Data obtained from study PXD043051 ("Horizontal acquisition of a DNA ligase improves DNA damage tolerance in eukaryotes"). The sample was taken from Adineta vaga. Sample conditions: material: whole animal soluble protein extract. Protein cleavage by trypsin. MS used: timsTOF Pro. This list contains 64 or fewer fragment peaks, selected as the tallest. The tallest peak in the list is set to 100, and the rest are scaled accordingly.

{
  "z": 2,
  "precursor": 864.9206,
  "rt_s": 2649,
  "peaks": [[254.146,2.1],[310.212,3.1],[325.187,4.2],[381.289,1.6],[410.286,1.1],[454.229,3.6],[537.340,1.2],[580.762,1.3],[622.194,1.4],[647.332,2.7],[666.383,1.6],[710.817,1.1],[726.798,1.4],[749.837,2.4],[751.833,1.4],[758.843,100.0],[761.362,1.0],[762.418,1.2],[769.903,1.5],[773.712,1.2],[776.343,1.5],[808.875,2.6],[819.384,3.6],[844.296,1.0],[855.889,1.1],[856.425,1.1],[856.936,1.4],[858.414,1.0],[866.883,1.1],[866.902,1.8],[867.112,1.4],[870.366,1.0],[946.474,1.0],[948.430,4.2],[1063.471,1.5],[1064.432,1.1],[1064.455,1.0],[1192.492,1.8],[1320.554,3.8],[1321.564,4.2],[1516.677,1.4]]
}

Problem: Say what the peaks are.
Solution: {"y5": 647.332, "y7 +GD": 819.384, "y8 +E": 948.430, "y10 +ED": 1192.492, "y12 +GA": 1320.554, "y14 +PV": 1516.677, "y14^2+": 758.843, "b3 +LVP": 310.212, "b6 +VGA": 537.340, "b7 +E": 666.383, "y14-18^2+": 749.837, "internal PVGA": 325.187, "internal PVGAE": 454.229, "y12 isotope": 1321.564}

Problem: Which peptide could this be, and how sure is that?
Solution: LVPVGAEDEGDQ[Deamidated]ETLR
Certainty: good

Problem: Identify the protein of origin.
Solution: Nucleolar protein 10 (EDS130_LOCUS17428, A0A814KL58, Adineta ricciae), residues 579 to 594; it is shared, with other genes numbering 1.